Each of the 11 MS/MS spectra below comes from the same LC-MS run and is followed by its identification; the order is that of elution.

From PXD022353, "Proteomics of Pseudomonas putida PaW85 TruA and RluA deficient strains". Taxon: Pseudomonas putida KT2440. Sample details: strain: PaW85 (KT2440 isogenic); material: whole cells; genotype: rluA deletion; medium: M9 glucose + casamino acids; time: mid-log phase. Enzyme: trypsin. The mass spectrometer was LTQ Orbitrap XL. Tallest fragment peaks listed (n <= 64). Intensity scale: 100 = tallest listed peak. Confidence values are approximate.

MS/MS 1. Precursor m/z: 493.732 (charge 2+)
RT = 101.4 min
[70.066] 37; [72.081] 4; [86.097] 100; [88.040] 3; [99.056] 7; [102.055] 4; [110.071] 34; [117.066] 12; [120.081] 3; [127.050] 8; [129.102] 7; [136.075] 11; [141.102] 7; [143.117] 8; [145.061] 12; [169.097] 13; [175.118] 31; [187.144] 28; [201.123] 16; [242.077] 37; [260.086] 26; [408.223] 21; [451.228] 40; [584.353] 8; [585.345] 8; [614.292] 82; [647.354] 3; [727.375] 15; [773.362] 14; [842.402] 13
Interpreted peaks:
y1 +R	175.118
y3 +FE	451.228
y4 +Y	614.292
y5 +L	727.375
y6 +D	842.402
b2 +GS	145.061
b3 +D	260.086
b2-H2O	127.050
b3-H2O	242.077
a2	117.066
imm(L/I)	86.097
imm(D)	88.040
imm(E)	102.055
imm(F)	120.081
imm(Y)	136.075
Putative peptide: GSDLYFER
Probability: 0.99
Also possible: none found
Order not shown by the fragments: G1-S2, F6-E7

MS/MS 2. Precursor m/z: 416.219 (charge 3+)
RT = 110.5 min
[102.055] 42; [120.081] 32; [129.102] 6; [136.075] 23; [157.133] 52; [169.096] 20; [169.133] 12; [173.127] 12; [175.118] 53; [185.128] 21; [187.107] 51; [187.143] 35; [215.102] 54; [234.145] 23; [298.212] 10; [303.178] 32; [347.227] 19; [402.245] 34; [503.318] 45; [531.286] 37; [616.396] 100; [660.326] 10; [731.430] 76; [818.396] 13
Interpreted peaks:
y1 +R	175.118
y2 +Q	303.178
y3 +V	402.245
y4 +E	531.286
y5 +E	660.326
y7 +SA	818.396
b2 +AL	185.128
b3 +L	298.212
a2	157.133
imm(E)	102.055
Putative peptide: ALLMSAEEVQR
Probability: 0.99
Also possible: none found
Order not shown by the fragments: A1-L2, S5-A6

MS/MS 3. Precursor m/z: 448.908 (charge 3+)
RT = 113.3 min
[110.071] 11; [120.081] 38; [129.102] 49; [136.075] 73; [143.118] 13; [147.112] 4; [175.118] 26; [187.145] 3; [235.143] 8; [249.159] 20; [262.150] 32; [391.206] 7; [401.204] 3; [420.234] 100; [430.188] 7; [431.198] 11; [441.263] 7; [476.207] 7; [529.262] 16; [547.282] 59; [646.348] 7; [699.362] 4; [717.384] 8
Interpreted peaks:
y1 +R	175.118
y2 +S	262.150
y5 +VGE	547.282
y6 +V	646.348
y7 +A	717.384
b4	430.188
b5 +V	529.262
b7 +VA	699.362
int. SDVV	401.204
Putative peptide: QSDVVVAVVGESR
Probability: 0.99
Also possible: none found
Order not shown by the fragments: Q1-V4, V9-E11

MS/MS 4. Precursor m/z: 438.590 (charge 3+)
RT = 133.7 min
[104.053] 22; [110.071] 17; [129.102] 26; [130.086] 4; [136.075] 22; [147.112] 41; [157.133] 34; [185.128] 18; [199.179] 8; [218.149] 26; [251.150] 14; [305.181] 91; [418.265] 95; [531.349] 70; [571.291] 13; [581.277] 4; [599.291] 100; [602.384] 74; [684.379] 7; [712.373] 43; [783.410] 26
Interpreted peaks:
y1 +K	147.112
y2 +A	218.149
y3 +S	305.181
y4 +I	418.265
y5 +L	531.349
y6 +A	602.384
b2 +LH	251.150
b6	599.291
b7 +L	712.373
b8 +A	783.410
y1-H2O	129.102
y1-NH3	130.086
b6-H2O	581.277
a7	684.379
int. LA-CO	157.133
int. LA	185.128
imm(H)	110.071
imm(Y)	136.075
Putative peptide: LHGAYGLALISAK
Probability: 0.99
Also possible: none found
Order not shown by the fragments: L1-H2, G3-G6

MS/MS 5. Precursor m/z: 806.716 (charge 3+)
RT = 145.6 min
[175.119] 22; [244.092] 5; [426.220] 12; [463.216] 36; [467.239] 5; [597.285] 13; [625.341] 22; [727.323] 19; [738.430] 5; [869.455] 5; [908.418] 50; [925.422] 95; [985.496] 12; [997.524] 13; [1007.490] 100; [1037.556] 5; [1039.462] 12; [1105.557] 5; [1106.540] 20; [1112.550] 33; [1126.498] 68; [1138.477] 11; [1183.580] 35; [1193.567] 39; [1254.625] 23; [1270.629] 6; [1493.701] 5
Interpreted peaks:
y1 +R	175.119
y3 +NH	426.220
y5 +WD	727.323
y7 +PT	925.422
y7 2+	463.216
y8 +N	1039.462
y9 +S	1126.498
b3 +RYF	467.239
b7	908.418
b8 +V	1007.490
b9 +W	1193.567
b9 2+	597.285
b12 +VSN	1493.701
Putative peptide: RYFPQSEVWVSNPTWDNHR
Probability: 0.99
Also possible: none found
Order not shown by the fragments: R1-F3, P4-E7, P13-T14, W15-D16, N17-H18

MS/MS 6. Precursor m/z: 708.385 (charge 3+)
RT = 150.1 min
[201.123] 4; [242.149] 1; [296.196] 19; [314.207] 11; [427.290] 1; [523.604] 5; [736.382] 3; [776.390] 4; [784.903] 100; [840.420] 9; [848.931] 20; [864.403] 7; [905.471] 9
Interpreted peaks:
y13 2+	736.382
y14 2+ +P	784.903
y15 2+ +Q	848.931
y16 2+ +L	905.471
b2 +LS	201.123
b3 +L	314.207
b4 +L	427.290
y14-NH3 2+	776.390
y15-NH3 2+	840.420
b3-H2O	296.196
int. LQ	242.149
Putative peptide: LSLLQPPNATVRSEEEAIR
Probability: 0.90
Also possible: none found
Order not shown by the fragments: L1-S2, P7-R19

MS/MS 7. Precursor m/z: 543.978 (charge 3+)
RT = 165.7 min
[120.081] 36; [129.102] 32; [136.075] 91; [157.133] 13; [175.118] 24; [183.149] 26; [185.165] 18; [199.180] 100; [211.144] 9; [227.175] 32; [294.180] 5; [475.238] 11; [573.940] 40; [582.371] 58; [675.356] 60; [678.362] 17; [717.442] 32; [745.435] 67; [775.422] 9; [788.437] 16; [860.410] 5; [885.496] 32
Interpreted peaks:
y1 +R	175.118
y3 +WN	475.238
y5 +TV	675.356
y6 +L	788.437
y7 +P	885.496
b6	582.371
b7 +Y	745.435
a7	717.442
int. PL-CO	183.149
int. LL-CO	199.180
int. PL	211.144
int. LL	227.175
imm(Y)	136.075
Putative peptide: RLLAAGYPLTVWNR
Probability: 0.90
Also possible: none found
Order not shown by the fragments: R1-G6, T10-V11, W12-N13

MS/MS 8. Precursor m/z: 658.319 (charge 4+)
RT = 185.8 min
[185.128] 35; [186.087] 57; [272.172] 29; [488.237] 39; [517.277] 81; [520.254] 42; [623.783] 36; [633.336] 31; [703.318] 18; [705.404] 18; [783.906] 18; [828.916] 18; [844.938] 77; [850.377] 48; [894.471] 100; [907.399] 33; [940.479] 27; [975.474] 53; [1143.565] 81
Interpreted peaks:
y4	520.254
y5 +L	633.336
y8 +PNM	975.474
y8 2+	488.237
y10 +PA	1143.565
b6	703.318
b7 +F	850.377
b8 +G	907.399
b12 2+	623.783
int. NA	186.087
Putative peptide: C[+57.0215]SRGELFGPGNAQLPAPNMLMVDR
Probability: 0.90
Also possible: none found
Order not shown by the fragments: C1-L6, P9-A12, Q13-L14, P15-A16, P17-M19, M21-R24

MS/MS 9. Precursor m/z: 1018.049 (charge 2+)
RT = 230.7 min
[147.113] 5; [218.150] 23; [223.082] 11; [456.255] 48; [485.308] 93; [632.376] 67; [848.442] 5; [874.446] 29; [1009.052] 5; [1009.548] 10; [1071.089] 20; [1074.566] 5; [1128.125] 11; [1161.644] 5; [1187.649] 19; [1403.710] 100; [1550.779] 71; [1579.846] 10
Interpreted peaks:
y1 +K	147.113
y2 +A	218.150
y5 +PGL	485.308
y6 +F	632.376
y8 +TD	848.442
y11 +SLI	1161.644
y15	1579.846
b4	456.255
b8	874.446
b10 +SL	1074.566
b11 +I	1187.649
b13 +TD	1403.710
b14 +F	1550.779
parent-H2O 2+	1009.052
parent-NH3 2+	1009.548
Putative peptide: RLADFGVDSLITDFPGLAK
Probability: 0.90
Also possible: none found
Order not shown by the fragments: R1-D4, F5-D8, S9-L10, T12-D13, P15-L17

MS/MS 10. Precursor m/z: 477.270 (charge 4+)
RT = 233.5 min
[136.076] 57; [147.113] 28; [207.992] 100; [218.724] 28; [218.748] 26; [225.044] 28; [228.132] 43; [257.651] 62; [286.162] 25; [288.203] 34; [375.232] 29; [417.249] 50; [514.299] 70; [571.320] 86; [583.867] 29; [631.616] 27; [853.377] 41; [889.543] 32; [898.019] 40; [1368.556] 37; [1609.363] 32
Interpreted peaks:
y2 +IR	288.203
y3 +E	417.249
y4 +P	514.299
y4 2+	257.651
y5 +G	571.320
y5 2+	286.162
b3 +GGL	228.132
Putative peptide: GGLVALTHALAMSLGPEIR
Probability: 0.90
Also possible: none found
Order not shown by the fragments: G1-L3, V4-L14, I18-R19

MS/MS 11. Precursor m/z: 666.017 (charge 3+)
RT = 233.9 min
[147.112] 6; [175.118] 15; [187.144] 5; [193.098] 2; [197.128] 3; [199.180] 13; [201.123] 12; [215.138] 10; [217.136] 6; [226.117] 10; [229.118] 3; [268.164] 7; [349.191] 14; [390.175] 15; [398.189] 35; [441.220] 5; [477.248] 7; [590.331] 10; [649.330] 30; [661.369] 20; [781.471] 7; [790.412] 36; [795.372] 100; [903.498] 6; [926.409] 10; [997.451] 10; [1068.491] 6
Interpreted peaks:
y1 +R	175.118
y3 +HE	441.220
y6 +PQE	795.372
y6 2+	398.189
y7 +M	926.409
y8 +A	997.451
y9 +A	1068.491
b2 +VP	197.128
b8	781.471
int. TL-CO	187.144
int. LS	201.123
int. TL	215.138
int. PQ	226.117
int. PGL	268.164
Putative peptide: VPGLLSTLFAAMPQEHER
Probability: 0.90
Also possible: none found
Order not shown by the fragments: V1-P2, G3-L8, P13-E15, H16-E17